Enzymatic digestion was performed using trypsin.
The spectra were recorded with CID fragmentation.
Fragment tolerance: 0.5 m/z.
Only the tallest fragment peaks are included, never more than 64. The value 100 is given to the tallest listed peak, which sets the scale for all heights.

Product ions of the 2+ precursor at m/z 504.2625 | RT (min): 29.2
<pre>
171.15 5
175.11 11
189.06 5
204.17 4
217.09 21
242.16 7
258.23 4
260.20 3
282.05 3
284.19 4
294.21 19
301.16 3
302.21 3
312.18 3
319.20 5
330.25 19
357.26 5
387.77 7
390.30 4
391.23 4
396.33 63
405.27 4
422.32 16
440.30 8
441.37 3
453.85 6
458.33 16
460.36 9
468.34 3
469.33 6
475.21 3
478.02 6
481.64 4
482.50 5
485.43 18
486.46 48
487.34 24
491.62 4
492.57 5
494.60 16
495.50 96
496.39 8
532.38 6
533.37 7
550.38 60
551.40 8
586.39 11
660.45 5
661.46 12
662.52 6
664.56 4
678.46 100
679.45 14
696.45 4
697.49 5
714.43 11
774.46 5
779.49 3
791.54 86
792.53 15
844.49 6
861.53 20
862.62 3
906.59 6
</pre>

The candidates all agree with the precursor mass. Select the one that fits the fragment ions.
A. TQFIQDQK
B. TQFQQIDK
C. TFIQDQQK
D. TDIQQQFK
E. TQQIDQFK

D

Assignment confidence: 99%
What each peak is:
678.46,y_5
495.50,prec-H2O++
791.54,y_6
396.33,y_6++
550.38,y_4
217.09,b_2
861.53,b_7
294.21,y_2
330.25,b_3
458.33,b_4
422.32,y_3
792.53,y_6 isotope
679.45,y_5 isotope
661.46,y_5-NH3
714.43,b_6
586.39,b_5
551.40,y_4 isotope
440.30,b_4-H2O
533.37,y_4-NH3
662.52,y_5-NH3 isotope
906.59,y_7
453.85,y_7++
844.49,b_7-NH3
532.38,y_4-H2O
774.46,y_6-NH3
660.45,y_5-H2O
696.45,b_6-H2O
405.27,y_3-NH3
312.18,b_3-H2O
302.21,a_3
862.62,b_7 isotope